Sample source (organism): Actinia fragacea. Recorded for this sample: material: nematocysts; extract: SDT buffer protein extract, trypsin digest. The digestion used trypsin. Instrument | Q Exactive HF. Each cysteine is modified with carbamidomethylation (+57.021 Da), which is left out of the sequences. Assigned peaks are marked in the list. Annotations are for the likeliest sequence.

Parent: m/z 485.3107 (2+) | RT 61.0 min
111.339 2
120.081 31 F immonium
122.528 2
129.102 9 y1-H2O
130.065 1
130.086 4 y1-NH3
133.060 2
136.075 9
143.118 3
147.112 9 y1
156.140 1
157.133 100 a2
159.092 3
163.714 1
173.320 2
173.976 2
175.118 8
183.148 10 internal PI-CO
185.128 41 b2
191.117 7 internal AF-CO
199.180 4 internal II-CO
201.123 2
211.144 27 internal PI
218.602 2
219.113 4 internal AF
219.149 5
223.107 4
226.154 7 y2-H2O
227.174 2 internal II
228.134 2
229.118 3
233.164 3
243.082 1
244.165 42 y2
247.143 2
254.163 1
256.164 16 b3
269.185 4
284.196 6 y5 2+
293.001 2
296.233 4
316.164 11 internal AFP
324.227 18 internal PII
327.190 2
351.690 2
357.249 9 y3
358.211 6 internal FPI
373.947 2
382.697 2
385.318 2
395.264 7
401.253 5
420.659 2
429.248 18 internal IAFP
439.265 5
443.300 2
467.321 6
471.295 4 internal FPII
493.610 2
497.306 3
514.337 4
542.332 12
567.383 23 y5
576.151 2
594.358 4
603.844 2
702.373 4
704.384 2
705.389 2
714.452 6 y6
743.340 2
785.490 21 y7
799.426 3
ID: AIAFPIIPK
Confidence: firm, 99%
Modified residues: none
Formula: C49H80N10O10
Theoretical neutral mass: 968.6059 Da
Intensity explained: 74%
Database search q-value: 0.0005
Stretches of unproven order: A1-I2, P5-I6